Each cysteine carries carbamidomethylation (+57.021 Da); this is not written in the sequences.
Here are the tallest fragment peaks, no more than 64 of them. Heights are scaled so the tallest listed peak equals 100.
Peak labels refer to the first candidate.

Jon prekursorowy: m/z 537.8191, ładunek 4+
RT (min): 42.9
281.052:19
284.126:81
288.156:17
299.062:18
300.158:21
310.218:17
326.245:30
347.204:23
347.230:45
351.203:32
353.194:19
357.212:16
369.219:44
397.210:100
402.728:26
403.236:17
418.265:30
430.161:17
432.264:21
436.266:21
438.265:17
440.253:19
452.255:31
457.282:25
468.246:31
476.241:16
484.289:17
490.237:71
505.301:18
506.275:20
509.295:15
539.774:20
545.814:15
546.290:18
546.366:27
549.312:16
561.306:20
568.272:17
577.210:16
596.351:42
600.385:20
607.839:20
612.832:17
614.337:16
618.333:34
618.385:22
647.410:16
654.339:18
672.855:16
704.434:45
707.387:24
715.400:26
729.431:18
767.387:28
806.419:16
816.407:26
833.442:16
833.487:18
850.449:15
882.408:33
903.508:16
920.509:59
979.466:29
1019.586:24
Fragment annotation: y3 347.230 | y4 418.265 | y5 546.366 | y6 647.410 | y7 704.434 | y8 833.487 | y9 920.509 | y10 1019.586 | y11^2 545.814 | y12^2 614.337 | b3 326.245 | y18-NH3^2 903.508 | int(PGE) 284.126 | int(GEL) 300.158 | int(LPGE) 397.210 | int(KHAV) 436.266 | int(PGELA) 468.246
Candidate: LVLPGELAKHAVSEGTKAVTK
How sure: secure, 99%
Competing matches: none close
Modified residues: none; Calculated mass: 2147.2314 Da; Mass error: +7.4 ppm; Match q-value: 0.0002; Neutral mass: 2147.247 Da; Order taken from the database: L1-L3, P4-K9, V19-K21

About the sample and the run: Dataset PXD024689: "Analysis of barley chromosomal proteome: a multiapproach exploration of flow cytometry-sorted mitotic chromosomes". The biological material was derived from Hordeum vulgare. Sample details: strain: Morex. Protein cleavage by trypsin. MS/MS acquired on maXis.